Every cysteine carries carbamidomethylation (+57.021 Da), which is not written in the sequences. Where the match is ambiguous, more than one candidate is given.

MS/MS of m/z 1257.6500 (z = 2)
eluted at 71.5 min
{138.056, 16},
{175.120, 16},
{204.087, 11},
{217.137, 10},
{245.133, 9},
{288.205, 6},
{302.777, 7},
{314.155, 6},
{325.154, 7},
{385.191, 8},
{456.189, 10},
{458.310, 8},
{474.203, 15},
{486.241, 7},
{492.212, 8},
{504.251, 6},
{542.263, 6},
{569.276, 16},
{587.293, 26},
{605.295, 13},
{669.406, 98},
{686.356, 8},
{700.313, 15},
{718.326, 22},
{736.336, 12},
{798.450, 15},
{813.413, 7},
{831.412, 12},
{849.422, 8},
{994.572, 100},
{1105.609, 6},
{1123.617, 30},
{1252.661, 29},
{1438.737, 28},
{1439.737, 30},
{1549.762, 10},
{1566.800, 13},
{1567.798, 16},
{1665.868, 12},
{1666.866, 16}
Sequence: MLSATTMIVQWEEPVEPNGLIR
Match confidence: firm, 99%
Error: +7.8 ppm | Explained intensity: 82% | Measured neutral mass: 2513.285 Da | Residues whose order the peaks leave open: M1-L2, S3-T5, P14-V15, P17-N18, G19-L20
Assignments:
{138.056, 16} [?],
{175.120, 16} [y1],
{204.087, 11} [?],
{217.137, 10} [a2],
{245.133, 9} [b2],
{288.205, 6} [y2],
{302.777, 7} [?],
{314.155, 6} [b3-H2O],
{325.154, 7} [?],
{385.191, 8} [b4-H2O],
{456.189, 10} [?],
{458.310, 8} [y4],
{474.203, 15} [?],
{486.241, 7} [b5-H2O],
{492.212, 8} [?],
{504.251, 6} [b5],
{542.263, 6} [?],
{569.276, 16} [?],
{587.293, 26} [b6-H2O],
{605.295, 13} [b6],
{669.406, 98} [y6],
{686.356, 8} [?],
{700.313, 15} [?],
{718.326, 22} [b7-H2O],
{736.336, 12} [b7],
{798.450, 15} [y7],
{813.413, 7} [?],
{831.412, 12} [b8-H2O],
{849.422, 8} [b8],
{994.572, 100} [y9],
{1105.609, 6} [y10-H2O],
{1123.617, 30} [y10],
{1252.661, 29} [y11],
{1438.737, 28} [y12],
{1439.737, 30} [y12 isotope],
{1549.762, 10} [y13-NH3],
{1566.800, 13} [y13],
{1567.798, 16} [y13 isotope],
{1665.868, 12} [y14],
{1666.866, 16} [y14 isotope]

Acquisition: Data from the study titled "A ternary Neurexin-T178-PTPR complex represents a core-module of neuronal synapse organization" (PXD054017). Organisms in this study: Mus musculus and Rattus norvegicus. Peptides were generated by digestion with trypsin. Dissociation method: HCD.